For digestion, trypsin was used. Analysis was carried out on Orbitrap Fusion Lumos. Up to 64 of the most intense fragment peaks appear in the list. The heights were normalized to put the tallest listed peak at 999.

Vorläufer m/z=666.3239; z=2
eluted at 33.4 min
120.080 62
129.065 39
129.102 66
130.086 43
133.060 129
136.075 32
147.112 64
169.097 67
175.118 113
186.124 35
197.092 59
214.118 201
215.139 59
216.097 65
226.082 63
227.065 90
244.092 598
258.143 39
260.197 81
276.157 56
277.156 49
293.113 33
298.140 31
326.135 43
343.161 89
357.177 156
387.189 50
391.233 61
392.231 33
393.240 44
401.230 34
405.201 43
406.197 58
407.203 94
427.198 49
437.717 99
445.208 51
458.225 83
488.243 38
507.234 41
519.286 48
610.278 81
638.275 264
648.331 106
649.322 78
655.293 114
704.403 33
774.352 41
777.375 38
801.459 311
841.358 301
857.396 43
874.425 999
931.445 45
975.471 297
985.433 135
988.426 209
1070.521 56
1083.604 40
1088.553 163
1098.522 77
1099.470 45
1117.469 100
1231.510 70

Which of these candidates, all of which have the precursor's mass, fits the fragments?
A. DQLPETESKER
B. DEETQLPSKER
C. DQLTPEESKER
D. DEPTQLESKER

The answer is C. Matched b and y ions per candidate: 8 for A, 2 for B, 12 for C and 3 for D.

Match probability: 0.99
Ion assignments:
m/z 175.118: y1
m/z 519.286: y4
m/z 648.331: y5
m/z 777.375: y6
m/z 874.425: y7
m/z 437.717: y7++
m/z 975.471: y8
m/z 488.243: y8++
m/z 1088.553: y9
m/z 244.092: b2
m/z 357.177: b3
m/z 458.225: b4
m/z 857.396: y7-NH3
m/z 226.082: b2-H2O
m/z 227.065: b2-NH3
m/z 216.097: a2
m/z 215.139: int LT
m/z 258.143: int KE